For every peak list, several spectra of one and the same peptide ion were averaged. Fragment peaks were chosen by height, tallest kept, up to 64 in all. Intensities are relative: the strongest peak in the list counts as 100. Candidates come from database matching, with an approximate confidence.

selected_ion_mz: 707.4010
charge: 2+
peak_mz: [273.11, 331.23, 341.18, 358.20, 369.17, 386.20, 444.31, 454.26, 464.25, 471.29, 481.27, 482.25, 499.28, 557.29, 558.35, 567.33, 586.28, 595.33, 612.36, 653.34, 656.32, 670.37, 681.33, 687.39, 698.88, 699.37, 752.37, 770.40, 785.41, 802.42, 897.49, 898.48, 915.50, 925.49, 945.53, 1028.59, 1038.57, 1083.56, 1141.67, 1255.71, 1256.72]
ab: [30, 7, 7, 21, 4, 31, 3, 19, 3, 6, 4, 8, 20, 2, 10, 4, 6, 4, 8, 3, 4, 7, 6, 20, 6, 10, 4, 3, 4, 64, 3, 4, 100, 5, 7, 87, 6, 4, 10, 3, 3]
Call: SANILLDENLLAK (0.99)
Modifications: none
Calculated monoisotopic mass: 1412.7875 Da
Assignments:
273.11,b3
331.23,y3
358.20,a4
369.17,b4-NH3
386.20,b4
444.31,y4
471.29,a5
481.27,b5-H2O
482.25,b5-NH3
499.28,b5
558.35,y5
595.33,b6-NH3
612.36,b6
670.37,y6-NH3
687.39,y6
698.88,prec-NH3++
802.42,y7
897.49,y8-H2O
898.48,y8-NH3
915.50,y8
1028.59,y9
1083.56,b10
1141.67,y10
1255.71,y11
1256.72,y11 M+1

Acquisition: The sample comes from Zea mays. Fragmentation technique: CID.